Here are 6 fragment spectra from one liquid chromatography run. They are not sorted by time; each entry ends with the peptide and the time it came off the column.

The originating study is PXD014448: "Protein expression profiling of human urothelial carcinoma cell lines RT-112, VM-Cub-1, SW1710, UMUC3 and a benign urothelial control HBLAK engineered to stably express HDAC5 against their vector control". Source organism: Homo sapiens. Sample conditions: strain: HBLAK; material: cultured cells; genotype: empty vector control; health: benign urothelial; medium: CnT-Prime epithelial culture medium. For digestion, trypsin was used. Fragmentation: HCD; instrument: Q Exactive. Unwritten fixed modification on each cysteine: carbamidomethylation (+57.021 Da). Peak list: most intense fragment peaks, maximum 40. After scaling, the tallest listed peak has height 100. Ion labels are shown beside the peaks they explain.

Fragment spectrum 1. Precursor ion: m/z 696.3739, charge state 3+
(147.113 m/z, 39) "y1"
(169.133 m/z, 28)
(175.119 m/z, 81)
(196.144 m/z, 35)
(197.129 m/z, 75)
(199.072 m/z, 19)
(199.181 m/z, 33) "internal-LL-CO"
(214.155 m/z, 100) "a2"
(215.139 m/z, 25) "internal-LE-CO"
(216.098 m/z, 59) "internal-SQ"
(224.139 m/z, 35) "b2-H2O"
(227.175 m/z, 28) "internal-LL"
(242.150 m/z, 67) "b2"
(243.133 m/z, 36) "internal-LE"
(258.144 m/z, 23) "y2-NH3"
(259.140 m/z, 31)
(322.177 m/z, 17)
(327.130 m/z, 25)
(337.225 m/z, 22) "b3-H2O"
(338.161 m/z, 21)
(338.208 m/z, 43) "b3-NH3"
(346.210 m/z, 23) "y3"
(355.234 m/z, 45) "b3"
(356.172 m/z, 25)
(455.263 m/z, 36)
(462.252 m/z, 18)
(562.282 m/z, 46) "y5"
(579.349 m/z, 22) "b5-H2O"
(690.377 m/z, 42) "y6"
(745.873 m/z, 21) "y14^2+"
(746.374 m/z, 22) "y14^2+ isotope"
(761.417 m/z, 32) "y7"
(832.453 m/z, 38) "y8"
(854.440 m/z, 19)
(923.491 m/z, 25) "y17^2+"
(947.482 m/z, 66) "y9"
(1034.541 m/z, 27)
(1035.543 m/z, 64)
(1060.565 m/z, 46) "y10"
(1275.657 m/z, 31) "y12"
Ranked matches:
#1 QLLLESQSQLDAAKSEAQK	99%
RT: 34.9 min

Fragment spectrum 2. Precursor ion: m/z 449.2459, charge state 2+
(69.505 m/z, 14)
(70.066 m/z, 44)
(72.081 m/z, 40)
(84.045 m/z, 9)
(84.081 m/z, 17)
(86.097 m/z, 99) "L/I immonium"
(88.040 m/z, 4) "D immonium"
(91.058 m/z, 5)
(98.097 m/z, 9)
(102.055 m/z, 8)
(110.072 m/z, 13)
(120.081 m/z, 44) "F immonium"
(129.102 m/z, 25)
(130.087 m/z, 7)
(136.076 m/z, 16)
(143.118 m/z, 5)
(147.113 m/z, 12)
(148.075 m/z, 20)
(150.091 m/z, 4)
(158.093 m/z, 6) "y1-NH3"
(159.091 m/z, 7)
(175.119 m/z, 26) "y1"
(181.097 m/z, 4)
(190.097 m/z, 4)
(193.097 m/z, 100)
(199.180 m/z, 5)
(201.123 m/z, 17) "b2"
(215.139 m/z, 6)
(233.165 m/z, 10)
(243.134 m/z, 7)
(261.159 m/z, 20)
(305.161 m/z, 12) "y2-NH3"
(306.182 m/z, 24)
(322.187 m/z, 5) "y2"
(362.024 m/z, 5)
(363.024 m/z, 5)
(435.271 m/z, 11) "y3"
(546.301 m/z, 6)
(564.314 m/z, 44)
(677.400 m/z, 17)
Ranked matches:
#1 SLFDLFR	85%
RT: 59.2 min

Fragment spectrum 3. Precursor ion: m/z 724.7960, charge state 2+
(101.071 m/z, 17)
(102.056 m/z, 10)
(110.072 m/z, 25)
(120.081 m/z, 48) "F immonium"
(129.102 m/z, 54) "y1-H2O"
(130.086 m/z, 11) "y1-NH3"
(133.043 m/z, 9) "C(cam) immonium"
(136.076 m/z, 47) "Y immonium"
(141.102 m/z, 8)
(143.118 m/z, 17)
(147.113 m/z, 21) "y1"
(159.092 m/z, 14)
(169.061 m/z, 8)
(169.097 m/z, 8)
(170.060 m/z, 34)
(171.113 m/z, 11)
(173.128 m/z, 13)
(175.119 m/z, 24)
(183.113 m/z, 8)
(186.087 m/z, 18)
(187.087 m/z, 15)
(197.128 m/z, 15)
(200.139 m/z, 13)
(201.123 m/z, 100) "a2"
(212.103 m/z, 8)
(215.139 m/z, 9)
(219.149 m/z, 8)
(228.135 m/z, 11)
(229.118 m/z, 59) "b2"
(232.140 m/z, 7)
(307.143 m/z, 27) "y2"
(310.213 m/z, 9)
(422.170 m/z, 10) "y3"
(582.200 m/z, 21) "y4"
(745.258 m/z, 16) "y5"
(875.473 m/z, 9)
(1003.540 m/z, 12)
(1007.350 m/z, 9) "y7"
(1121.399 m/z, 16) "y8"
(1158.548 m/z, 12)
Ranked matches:
#1 DLVNDFYCDCK	99%
RT: 57.8 min

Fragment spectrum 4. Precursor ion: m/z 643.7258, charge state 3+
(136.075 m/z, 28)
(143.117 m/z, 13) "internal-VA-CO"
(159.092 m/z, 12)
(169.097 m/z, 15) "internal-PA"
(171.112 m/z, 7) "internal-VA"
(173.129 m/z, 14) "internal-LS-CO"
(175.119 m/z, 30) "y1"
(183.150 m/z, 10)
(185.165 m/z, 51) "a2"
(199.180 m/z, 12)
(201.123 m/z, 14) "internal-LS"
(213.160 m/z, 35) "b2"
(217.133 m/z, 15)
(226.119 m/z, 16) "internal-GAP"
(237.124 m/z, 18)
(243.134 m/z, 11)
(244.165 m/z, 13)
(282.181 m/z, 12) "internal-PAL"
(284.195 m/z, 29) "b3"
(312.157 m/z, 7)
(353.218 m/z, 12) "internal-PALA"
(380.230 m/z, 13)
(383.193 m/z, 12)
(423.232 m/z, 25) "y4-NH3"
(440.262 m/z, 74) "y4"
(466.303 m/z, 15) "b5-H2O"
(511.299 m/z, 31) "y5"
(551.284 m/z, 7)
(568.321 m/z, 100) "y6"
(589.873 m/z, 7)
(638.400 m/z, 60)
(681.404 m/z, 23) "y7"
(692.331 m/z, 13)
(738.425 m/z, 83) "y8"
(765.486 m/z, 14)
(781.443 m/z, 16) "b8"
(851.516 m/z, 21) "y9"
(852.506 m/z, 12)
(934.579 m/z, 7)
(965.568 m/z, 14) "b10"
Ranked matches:
#1 LVALSEPALALLGLGAPPAR	99%
RT: 120.7 min

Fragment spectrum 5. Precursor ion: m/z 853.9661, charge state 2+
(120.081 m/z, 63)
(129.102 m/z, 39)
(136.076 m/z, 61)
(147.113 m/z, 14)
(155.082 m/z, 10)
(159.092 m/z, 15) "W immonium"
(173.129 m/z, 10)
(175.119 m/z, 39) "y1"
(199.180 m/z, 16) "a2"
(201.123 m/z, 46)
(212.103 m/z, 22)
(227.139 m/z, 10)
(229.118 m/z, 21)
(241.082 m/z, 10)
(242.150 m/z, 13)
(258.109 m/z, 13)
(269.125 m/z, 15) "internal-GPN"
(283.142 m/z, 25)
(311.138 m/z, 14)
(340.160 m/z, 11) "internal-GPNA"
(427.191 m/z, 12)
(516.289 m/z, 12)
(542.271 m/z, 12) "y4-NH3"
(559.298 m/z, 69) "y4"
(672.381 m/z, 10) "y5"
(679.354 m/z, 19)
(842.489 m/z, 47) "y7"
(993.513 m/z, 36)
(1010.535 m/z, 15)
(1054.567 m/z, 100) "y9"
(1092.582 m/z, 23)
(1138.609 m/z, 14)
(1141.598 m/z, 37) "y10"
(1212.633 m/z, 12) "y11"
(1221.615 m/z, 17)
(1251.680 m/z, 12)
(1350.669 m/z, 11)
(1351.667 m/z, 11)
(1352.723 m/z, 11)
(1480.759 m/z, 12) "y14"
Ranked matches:
#1 LLGPNASPDGLIPWTR	99%
RT: 96.0 min

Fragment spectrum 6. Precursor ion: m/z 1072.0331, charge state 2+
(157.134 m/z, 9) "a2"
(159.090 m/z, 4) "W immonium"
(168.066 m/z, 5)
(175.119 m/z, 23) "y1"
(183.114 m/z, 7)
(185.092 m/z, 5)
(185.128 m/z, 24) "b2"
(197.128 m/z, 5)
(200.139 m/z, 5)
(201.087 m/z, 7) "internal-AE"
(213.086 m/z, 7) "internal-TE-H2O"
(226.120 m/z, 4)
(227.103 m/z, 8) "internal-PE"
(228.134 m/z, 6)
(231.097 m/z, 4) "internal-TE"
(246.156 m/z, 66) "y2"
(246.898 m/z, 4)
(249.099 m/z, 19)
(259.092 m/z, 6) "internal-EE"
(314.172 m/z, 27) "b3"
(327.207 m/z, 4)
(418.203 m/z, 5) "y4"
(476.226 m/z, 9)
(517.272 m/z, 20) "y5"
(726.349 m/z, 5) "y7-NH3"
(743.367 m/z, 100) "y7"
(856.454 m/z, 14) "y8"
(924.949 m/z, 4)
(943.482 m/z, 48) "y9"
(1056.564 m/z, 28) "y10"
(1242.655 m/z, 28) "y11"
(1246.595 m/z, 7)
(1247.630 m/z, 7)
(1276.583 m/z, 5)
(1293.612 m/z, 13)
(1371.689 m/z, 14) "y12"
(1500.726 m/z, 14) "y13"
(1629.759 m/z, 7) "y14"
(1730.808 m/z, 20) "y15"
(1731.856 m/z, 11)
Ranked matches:
#1 LAEVTEEEWLSIPEVGDAR	99%
RT: 101.4 min